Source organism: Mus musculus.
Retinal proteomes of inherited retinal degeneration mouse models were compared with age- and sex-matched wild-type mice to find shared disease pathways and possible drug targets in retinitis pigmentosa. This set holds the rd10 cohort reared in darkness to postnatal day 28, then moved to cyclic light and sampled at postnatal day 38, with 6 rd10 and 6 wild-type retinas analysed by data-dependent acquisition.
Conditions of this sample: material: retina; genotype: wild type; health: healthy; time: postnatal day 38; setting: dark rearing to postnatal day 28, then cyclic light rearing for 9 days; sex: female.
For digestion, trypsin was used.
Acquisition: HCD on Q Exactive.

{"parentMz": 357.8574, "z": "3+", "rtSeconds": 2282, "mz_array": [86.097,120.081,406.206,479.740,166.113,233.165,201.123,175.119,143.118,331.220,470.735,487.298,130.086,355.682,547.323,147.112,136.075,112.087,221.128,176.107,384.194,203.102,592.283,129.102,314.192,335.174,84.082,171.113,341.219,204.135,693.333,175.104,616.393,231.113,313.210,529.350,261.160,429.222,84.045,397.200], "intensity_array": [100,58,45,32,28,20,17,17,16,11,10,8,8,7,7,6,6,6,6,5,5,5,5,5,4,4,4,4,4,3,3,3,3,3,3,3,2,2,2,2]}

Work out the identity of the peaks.
y1	175.119
y2	331.220
y2++	166.113
y5++	355.682
y6++	406.206
y7++	479.740
b2	261.160
y2-H2O	313.210
y2-NH3	314.192
y3-NH3	429.222
y4-NH3	592.283
y5-NH3	693.333
y6-H2O++	397.200
y7-H2O++	470.735
a2	233.165
int. TT	203.102
imm. L/I	86.097
imm. R-NH3	112.087
imm. F	120.081
imm. Y	136.075

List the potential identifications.
LFTTYDRR
Reliability: 98%
Close rivals: none

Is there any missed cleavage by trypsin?
Uncut after R7; total 1.

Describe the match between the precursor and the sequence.
The theoretical m/z is 357.8576, which gives an error of -0.5 ppm.

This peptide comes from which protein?
Retinol-binding protein 3 (Rbp3, P49194), residues 504 to 511.

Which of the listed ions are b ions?
b2.